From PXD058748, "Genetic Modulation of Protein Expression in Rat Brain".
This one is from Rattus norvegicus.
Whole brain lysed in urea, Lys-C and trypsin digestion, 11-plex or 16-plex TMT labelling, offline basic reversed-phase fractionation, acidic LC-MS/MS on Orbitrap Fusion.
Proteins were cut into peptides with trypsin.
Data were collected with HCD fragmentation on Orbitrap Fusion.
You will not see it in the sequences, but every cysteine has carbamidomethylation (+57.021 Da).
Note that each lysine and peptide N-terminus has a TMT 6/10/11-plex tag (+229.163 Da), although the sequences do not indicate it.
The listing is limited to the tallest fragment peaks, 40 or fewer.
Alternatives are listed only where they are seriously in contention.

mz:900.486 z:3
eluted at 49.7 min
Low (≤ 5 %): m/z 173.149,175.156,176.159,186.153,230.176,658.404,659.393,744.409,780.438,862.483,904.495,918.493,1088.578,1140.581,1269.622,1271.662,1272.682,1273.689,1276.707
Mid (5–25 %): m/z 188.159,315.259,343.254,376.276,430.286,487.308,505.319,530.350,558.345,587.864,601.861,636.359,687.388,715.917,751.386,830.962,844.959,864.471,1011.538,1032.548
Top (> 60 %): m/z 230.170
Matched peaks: y1 +K = 376.28 | y2 +E = 505.32 | y3 +M = 636.36 | y4 +D = 751.39 | y5 +L = 864.47 | y6 +F = 1011.54 | y7 +E = 1140.58 | y8 +E = 1269.62 | b1 +I = 343.25 | b2 +S = 430.29 | b3 +G = 487.31 | b4 +A = 558.35 | b5 +E = 687.39 | b6 +G = 744.41 | b8(2+) +TK = 601.86 | b9(2+) +L = 658.40 | b10(2+) +D = 715.92 | b11(2+) +E = 780.44 | b12(2+) +E = 844.96 | b13(2+) +F = 918.49 | b15(2+) +LD = 1032.55 | a1 = 315.26 | a4 = 530.35 | a5 = 659.39 | tag ion = 230.17
Candidate: ISGAEGTKLDEEFLDMEK, very high, 99%
Mods: only the fixed ones
Intensity explained: 83%
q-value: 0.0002
Source protein: Endophilin-A3 (Sh3gl3, O35180)
Residues: 21-38
Neutral mass: 2698.436 Da
Order not fixed by the main ion series: T7-K8